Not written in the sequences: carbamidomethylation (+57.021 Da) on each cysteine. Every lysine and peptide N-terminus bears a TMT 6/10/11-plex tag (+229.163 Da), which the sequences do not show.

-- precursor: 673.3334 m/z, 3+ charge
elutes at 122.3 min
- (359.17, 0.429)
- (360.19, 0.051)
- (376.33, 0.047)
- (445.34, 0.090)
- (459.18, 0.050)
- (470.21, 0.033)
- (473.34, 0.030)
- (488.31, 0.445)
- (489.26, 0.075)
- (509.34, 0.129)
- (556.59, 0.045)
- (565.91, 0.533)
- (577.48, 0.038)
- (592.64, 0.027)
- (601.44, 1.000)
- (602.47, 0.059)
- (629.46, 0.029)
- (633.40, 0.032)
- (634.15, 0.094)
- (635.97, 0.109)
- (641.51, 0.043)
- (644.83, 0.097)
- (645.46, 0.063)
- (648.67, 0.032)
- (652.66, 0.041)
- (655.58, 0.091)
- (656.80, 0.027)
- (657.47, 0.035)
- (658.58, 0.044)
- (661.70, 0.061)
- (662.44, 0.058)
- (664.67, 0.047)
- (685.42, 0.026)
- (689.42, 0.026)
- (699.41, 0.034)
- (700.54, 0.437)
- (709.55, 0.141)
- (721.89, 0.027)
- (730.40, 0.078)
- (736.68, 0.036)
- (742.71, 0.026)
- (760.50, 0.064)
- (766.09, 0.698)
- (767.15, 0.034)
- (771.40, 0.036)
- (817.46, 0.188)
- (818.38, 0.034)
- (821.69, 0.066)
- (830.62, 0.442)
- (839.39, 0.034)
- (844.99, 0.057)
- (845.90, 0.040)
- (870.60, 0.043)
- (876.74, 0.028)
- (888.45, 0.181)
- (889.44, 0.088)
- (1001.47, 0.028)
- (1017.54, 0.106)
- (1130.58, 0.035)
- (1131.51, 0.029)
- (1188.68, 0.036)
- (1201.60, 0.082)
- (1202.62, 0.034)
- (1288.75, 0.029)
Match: AEDSGAEQLASEIEPSR (99%)
Formula: C80[13C]4H137N22[15N]O34
Calculated monoisotopic mass: 2016.9803 Da
Precursor error: -0.9 ppm
Explained intensity: 69%
Bond coverage: 9 of 16
Species: Mus musculus
Precursor neutral mass: 2016.978 Da
Stretches of unproven order: A1-G5, E7-Q8, P15-R17
Ion assignments: 359.17 = y3, 360.19 = y3 isotope, 488.31 = y4, 489.26 = y4 isotope, 509.34 = b8^2, 601.44 = y5 or b10^2, 635.97 = b11-H2O^2, 644.83 = b11^2, 689.42 = b5, 700.54 = b12-H2O^2, 709.55 = b12^2, 730.40 = y6, 760.50 = b6, 766.09 = b13^2, 817.46 = y7, 818.38 = y7 isotope, 830.62 = b14^2, 888.45 = y8, 1001.47 = y9, 1017.54 = b8, 1130.58 = b9, 1131.51 = b9 isotope, 1201.60 = b10, 1202.62 = b10 isotope, 1288.75 = b11

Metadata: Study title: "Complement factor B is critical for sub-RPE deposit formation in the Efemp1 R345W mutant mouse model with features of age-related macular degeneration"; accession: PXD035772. Sampled organism(s): Mus musculus. The study tests whether alternative complement pathway factor B (Cfb) is needed for sub-RPE deposit formation in Efemp1 R345W knock-in mice, a model with features of age-related macular degeneration. Eye proteomes from aged mice of different genotypes were compared by TMT11 multiplexed quantitative proteomics. All runs are fractions of one pooled labelled sample. The protein sample was treated with trypsin for digestion. For these measurements the instrument was Orbitrap Fusion Lumos and fragmentation was done by CID. Expect fragment mass errors of up to 0.5 m/z.